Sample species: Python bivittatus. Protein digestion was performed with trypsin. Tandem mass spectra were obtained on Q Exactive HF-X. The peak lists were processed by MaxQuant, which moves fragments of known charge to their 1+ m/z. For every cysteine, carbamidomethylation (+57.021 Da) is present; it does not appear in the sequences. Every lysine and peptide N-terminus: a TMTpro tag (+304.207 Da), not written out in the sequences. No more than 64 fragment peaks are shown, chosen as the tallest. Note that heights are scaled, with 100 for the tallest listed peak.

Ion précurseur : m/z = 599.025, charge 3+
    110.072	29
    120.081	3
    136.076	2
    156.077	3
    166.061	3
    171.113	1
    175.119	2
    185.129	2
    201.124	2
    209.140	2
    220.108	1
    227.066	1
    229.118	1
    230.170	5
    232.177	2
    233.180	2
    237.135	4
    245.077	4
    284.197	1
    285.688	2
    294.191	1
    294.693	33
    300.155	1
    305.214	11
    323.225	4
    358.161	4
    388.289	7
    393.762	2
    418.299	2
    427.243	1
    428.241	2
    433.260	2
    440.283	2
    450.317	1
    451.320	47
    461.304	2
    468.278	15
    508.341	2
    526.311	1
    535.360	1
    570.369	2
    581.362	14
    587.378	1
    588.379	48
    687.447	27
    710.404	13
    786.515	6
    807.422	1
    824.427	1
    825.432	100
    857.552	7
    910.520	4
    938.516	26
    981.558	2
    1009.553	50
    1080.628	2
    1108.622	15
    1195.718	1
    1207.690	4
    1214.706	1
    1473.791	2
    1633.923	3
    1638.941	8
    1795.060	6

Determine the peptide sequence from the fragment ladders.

The neutral mass calculated from the precursor m/z 599.025 and charge 3+ is 1794.053 Da.

The y-ion series, read from the C-terminus, with a start of 19.018 (water plus a proton):
y1 451.320: +432.302 = K(+304.21)
y2 588.379: +137.059 = H
y3 687.447: +99.068 = V
y4 786.515: +99.068 = V
y5 857.552: +71.037 = A
y 1214.706: +357.154 = a gap of unknown composition
Subtract the last y ion from the whole peptide (MH+): 580.35 = maybe L/I + Y, after taking off the terminal +304.21; order not shown

b series from the N-terminal end, starting value H+ (1.007):
b1 468.278: +467.271 = Y with the terminal +304.21
b2 581.362: +113.084 = L/I
b3 710.404: +129.042 = E
b4 825.432: +115.028 = D
b5 938.516: +113.084 = L/I
b6 1009.553: +71.037 = A
b7 1108.622: +99.069 = V
b8 1207.690: +99.068 = V
MH+ less water exceeds the last b ion by 569.36, corresponding to maybe H + K(+304.21); order not shown

The matched sequence, YLEDIAVVHK, has a theoretical mass of 1794.054 Da. The mass differences alone cannot distinguish L from I.

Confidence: 0.99
Peak labels: 451.32 y1+ | 588.38 y2+ | 294.69 y2++ | 687.45 y3+ | 786.52 y4+ | 393.76 y4++ | 857.55 y5+ | 1214.71 y8+ | 468.28 b1+ | 581.36 b2+ | 710.40 b3+ | 825.43 b4+ | 938.52 b5+ | 1009.55 b6+ | 1108.62 b7+ | 1207.69 b8+ | 570.37 y2-H2O+ | 807.42 b4-H2O+ | 440.28 a1+ | 910.52 a5+ | 981.56 a6+ | 1080.63 a7+ | 1795.06 precursor+ | 171.11 int(AV) | 185.13 int(IA) | 201.12 int(DI-CO) | 209.14 int(VH-CO) | 227.07 int(ED-H2O) | 229.12 int(DI) | 237.14 int(VH) | 245.08 int(ED) | 284.20 int(IAV) | 300.16 int(DIA) | 358.16 int(LED) | 110.07 imm. H | 136.08 imm. Y | 305.21 cleaved tag